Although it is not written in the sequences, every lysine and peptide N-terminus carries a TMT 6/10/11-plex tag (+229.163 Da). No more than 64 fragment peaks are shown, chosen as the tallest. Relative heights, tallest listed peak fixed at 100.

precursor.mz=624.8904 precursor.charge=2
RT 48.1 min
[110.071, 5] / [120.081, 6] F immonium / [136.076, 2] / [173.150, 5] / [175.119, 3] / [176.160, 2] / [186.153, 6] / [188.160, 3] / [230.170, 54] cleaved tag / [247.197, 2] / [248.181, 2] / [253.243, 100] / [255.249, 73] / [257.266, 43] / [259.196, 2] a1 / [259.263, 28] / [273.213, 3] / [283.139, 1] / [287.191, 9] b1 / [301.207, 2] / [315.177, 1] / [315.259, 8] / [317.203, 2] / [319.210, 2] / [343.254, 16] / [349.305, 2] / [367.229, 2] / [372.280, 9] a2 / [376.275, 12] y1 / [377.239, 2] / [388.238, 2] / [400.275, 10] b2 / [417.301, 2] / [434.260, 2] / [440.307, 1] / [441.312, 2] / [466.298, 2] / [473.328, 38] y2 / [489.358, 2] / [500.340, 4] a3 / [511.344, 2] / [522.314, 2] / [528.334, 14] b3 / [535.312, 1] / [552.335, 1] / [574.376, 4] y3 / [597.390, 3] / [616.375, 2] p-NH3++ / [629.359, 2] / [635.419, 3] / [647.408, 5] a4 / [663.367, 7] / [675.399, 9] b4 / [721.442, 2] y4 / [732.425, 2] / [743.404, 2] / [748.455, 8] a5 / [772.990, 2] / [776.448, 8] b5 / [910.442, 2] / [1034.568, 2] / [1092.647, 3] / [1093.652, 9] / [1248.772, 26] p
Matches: {"GLQFTPK": "confident, 98%"}
Modifications: only the fixed ones
Mass error: +1.5 ppm
Explained intensity: 38%
Bonds covered: 6 of 6
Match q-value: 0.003
Protein: DNA damage-binding protein 1 (KIW84_066389, A0A9D5AB44)
Taxon: Pisum sativum
Order taken from the database: none

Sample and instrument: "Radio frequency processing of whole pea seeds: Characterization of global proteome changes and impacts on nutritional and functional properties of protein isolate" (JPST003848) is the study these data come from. Species: Lathyrus oleraceus subsp. oleraceus. Experimental condition: material: seed protein isolate. Protease used: trypsin. The peptides were measured on Q Exactive.